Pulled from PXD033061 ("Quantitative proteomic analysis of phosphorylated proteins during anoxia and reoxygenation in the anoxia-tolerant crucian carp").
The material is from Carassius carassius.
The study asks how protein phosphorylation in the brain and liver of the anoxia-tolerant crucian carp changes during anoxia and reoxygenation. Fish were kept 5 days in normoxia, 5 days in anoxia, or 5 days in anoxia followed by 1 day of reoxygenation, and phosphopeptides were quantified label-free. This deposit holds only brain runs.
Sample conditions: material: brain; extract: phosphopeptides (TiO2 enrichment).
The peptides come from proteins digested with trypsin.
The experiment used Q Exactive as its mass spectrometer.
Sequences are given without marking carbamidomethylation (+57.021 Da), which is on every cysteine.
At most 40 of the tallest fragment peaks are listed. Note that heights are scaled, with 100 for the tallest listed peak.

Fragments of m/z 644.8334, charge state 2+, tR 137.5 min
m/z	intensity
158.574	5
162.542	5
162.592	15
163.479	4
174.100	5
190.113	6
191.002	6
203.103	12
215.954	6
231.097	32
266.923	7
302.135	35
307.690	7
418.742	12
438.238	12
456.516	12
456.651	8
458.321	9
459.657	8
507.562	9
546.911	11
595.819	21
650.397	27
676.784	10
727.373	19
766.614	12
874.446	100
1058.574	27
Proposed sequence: TEALFYEFLR (high)
Monoisotopic mass: 1287.6499 Da; Error: +1.8 ppm; Matched intensity: 51%; Cleavages seen: 4 of 9; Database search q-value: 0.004; Precursor neutral mass: 1287.652 Da; Order not fixed by the main ion series: T1-E2, Y6-R10
Fragment assignments:
- a(2)+, 203.10
- b(2)+, 231.10
- b(3)+, 302.14
- y(5)+, 727.37
- y(6)+, 874.45
- y(8)+, 1058.57